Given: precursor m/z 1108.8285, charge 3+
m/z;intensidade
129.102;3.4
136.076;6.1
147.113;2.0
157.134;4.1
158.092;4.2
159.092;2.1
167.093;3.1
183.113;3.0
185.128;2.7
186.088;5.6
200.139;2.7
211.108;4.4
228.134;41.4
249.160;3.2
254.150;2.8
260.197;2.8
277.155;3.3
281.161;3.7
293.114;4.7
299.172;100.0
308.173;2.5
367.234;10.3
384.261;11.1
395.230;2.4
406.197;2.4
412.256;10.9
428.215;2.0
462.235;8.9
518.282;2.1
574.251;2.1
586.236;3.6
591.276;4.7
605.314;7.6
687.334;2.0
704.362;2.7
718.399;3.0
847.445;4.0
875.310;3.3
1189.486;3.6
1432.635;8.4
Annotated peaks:
* 129.10 = y1-H2O
* 136.08 = immonium Y
* 147.11 = y1
* 157.13 = internal-AI-CO
* 158.09 = internal-NA-CO
* 159.09 = immonium W
* 185.13 = internal-AI
* 186.09 = internal-NA
* 200.14 = a2
* 211.11 = b2-NH3
* 228.13 = b2
* 249.16 = internal-IY-CO
* 260.20 = y2
* 277.16 = internal-IY
* 281.16 = b3-H2O
* 293.11 = internal-YE
* 299.17 = b3
* 384.26 = a4
* 395.23 = b4-NH3
* 406.20 = internal-IYE
* 412.26 = b4
* 462.24 = internal-NAIY
* 518.28 = y4
* 586.24 = internal-PTEEE
* 605.31 = y5
* 687.33 = b6-NH3
* 704.36 = b6
* 718.40 = y6
* 847.45 = y7
* 1432.64 = y12
Hits:
#1 INAIYEPTEEEC[+57.0215]EWKPDEEDEISEELK - strong
PTMs: carbamidomethylation on C12 | Calculated mass: 3323.4551 Da | Precursor mass error: +2.6 ppm | Explained intensity: 88% | Backbone bonds with an ion: 11 of 26 | Protein: Nucleosome assembly protein 1-like 1 (NAP1L1, P55209) | Protein's organism: Homo sapiens | Measured neutral mass: 3323.464 Da | Residues the ladder does not order: I1-N2, Y5-E6, P7-K15, P16-D20

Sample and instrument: Species of origin: Homo sapiens. Experimental condition: clinical group: histologically normal; time: adult; material: monocytes; extract: basic reversed-phase peptide fractionation; method: basic reversed-phase fractionation, LTQ Orbitrap Velos; fraction: 13. Fragmented using HCD.